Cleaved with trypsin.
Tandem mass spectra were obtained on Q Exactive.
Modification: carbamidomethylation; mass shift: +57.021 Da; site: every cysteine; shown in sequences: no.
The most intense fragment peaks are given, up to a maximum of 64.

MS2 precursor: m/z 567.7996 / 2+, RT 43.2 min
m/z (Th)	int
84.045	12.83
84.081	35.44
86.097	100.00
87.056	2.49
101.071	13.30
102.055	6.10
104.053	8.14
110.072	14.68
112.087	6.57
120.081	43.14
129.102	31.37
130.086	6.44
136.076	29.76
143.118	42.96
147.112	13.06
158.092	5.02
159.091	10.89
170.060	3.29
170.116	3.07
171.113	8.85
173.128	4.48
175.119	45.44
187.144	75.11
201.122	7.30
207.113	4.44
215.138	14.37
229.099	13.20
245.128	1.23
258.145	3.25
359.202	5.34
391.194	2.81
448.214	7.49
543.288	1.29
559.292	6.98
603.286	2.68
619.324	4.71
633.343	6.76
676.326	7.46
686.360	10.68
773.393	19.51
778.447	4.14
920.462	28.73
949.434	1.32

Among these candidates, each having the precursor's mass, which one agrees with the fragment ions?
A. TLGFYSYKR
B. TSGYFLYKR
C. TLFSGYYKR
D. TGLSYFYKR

Best fit: C
How many b and y ions match? 3 for A, 1 for B, 5 for C and 1 for D.

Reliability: high
Fragment annotation: immonium K-NH3 (84.081), immonium L/I (86.097), immonium R-NH3 (112.087), immonium F (120.081), immonium Y (136.076), y1-NH3 (158.092), y1 (175.119), a2 (187.144), b2 (215.138), precursor-NH3^2+ (559.292), y5 (686.360), y6 (773.393), y7 (920.462)